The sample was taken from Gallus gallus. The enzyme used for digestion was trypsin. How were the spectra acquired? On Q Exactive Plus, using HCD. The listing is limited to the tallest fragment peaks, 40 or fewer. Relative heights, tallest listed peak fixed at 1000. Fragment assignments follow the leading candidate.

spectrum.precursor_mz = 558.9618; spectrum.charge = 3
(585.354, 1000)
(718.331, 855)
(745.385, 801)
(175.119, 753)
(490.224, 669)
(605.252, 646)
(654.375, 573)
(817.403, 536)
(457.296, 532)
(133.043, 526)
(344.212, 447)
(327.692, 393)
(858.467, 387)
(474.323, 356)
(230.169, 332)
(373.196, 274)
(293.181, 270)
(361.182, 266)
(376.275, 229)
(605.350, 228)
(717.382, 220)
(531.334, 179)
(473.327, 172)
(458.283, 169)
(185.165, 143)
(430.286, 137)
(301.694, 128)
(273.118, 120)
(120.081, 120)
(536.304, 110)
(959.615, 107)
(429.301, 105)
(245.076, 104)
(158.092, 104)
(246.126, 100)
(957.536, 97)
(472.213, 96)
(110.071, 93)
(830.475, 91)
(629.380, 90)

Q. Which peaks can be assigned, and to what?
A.
- y1 +R, 175.119
- y3 +AD, 361.182
- y4 +E, 490.224
- y5 +D, 605.252
- y6 +I, 718.331
- y7 +V, 817.403
- b1 +[+229.1629]-N, 344.212
- b2 +L, 457.296
- b3 +Q, 585.354
- b4 +C[+57.0215], 745.385
- b5 +L, 858.467
- b6 +V, 957.536
- y1-NH3, 158.092
- y2-NH3, 273.118
- y4-H2O, 472.213
- a2, 429.301
- a5, 830.475
- internal DE, 245.076
- immonium C(cam), 133.043
- intact tag, 230.169

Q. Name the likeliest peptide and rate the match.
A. [+229.1629]-NLQC[+57.0215]LVIDEADR [99%]

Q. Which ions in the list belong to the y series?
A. y1, y3, y4, y5, y6 and y7.

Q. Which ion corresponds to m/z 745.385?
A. The signal at m/z 745.385 is annotated b4: the first 4 residues (NLQC), charge 1+.

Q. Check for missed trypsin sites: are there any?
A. No site was missed.

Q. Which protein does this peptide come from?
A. ATP-dependent RNA helicase (DDX18, A0A8V0ZNU6), residues 294 to 305.